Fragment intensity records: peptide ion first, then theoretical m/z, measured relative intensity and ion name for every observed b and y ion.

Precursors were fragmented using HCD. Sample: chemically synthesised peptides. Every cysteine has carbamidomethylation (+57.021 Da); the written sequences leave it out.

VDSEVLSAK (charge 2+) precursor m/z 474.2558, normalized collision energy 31
147.11=9 <y1>
215.10=50 <b2>
218.15=12 <y2>
302.13=5 <b3>
305.18=42 <y3>
418.27=36 <y4>
431.18=14 <b4>
517.33=36 <y5>
646.38=15 <y6>
733.41=100 <y7>
848.44=90 <y8>

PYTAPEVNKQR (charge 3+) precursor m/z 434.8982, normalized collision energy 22
261.12=18 <b2>
322.70=9 <y5++>
362.17=3 <b3>
431.27=3 <y3>
433.21=6 <b4>
435.74=59 <y7++>
471.26=21 <y8++>
521.79=100 <y9++>
545.32=12 <y4>
603.32=62 <y10++>
644.38=6 <y5>
659.30=9 <b6>
870.48=9 <y7>

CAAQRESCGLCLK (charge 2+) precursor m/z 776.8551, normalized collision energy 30
147.11=48 <y1>
232.08=24 <b2>
260.20=52 <y2>
303.11=16 <b3>
420.23=64 <y3>
510.70=28 <b9++>
567.24=24 <b10++>
590.33=8 <y5>
647.26=44 <b11++>
661.32=16 <y11++>
696.84=8 <y12++>
716.31=16 <b6>
750.36=4 <y6>
803.35=16 <b7>
837.40=20 <y7>
963.38=16 <b8>
966.44=4 <y8>
1020.40=24 <b9>
1133.48=100 <b10>
1293.51=56 <b11>
1406.60=36 <b12>

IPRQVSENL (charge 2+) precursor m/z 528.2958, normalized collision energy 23
211.14=3 <b2>
246.14=46 <y2>
341.21=3 <b6++>
367.25=3 <b3>
375.19=6 <y3>
405.73=11 <b7++>
462.22=14 <y4>
462.75=100 <b8++>
471.75=49 <y8++>
495.30=3 <b4>
594.37=38 <b5>
681.40=21 <b6>
689.35=2 <y6>
810.45=75 <b7>
845.45=10 <y7>
924.49=36 <b8>
942.50=33 <y8>

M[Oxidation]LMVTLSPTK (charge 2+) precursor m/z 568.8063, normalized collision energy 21
147.11=7 <y1>
261.13=36 <b2>
345.21=29 <y3>
392.17=68 <b3>
432.25=46 <y4>
491.24=29 <b4>
545.33=25 <y5>
592.28=14 <b5>
646.38=71 <y6>
705.37=14 <b6>
745.45=100 <y7>
792.40=14 <b7>
876.49=57 <y8>
989.57=4 <y9>

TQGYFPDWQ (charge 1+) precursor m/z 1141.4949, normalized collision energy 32
147.08=10 <y1>
230.11=17 <b2>
287.14=14 <b3>
333.16=48 <y2>
450.20=14 <b4>
545.24=100 <y4>
597.27=5 <b5>
692.30=30 <y5>

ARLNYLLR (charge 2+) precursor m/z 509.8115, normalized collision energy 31
175.12=100 <y1>
228.15=15 <b2>
288.20=10 <y2>
309.67=3 <b5++>
366.21=3 <b6++>
401.29=14 <y3>
455.27=13 <b4>
474.29=7 <y7++>
564.35=24 <y4>
618.34=53 <b5>
678.39=42 <y5>
731.42=68 <b6>
791.48=87 <y6>
844.50=54 <b7>

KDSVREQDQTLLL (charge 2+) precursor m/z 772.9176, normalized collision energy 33
132.10=6 <y1>
244.13=14 <b2>
245.19=40 <y2>
331.16=2 <b3>
358.27=2 <y3>
422.22=5 <b7++>
430.23=2 <b4>
479.73=26 <b8++>
543.76=39 <b9++>
586.33=9 <b5>
594.29=100 <b10++>
650.83=77 <b11++>
707.37=23 <b12++>
843.43=13 <b7>
958.46=29 <b8>
1086.52=12 <b9>
1115.61=2 <y9>
1187.57=11 <b10>
1300.65=12 <b11>

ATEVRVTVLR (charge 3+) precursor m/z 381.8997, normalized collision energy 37
173.09=15 <b2>
175.12=100 <y1>
288.20=16 <y2>
372.25=10 <y6++>
387.27=15 <y3>
421.78=91 <y7++>
486.30=44 <y8++>
488.32=39 <y4>
536.83=30 <y9++>
587.39=37 <y5>

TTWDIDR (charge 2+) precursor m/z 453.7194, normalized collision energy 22
203.10=34 <b2>
290.15=2 <y2>
352.67=14 <y5++>
403.20=4 <y6++>
403.23=5 <y3>
504.21=1 <b4>
518.26=24 <y4>
704.34=100 <y5>
805.38=5 <y6>

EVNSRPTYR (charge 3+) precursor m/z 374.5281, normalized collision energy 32
175.12=42 <y1>
268.64=10 <y4++>
338.18=16 <y2>
346.70=6 <y5++>
390.21=46 <y6++>
439.23=30 <y3>
447.23=100 <y7++>
496.77=7 <y8++>
536.28=64 <y4>